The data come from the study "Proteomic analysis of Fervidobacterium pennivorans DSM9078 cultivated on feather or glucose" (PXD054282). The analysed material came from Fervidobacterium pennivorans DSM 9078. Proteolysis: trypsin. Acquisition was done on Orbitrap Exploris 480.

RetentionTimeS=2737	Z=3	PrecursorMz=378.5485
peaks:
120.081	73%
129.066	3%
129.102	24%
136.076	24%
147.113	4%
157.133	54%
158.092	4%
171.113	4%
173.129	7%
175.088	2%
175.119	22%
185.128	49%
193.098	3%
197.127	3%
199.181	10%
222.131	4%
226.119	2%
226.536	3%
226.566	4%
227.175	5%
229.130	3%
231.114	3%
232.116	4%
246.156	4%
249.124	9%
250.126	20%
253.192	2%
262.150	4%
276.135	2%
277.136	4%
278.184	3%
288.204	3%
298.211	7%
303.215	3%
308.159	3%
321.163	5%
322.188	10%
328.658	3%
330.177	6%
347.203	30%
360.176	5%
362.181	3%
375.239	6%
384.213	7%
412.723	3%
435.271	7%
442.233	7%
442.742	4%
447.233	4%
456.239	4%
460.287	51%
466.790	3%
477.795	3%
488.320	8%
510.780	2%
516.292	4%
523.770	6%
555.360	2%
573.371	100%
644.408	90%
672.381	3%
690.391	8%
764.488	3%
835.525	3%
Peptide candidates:
  LSDKW[+15.9949]ILSR 0.40
Neutral mass: 1132.624 Da
Peak annotations: 175.119 -> y1; 690.391 -> y5; 488.320 -> y4; 173.129 -> a2; 375.239 -> y3; 262.150 -> y2; 158.092 -> y1-NH3; 672.381 -> y5-H2O; 510.780 -> y8²⁺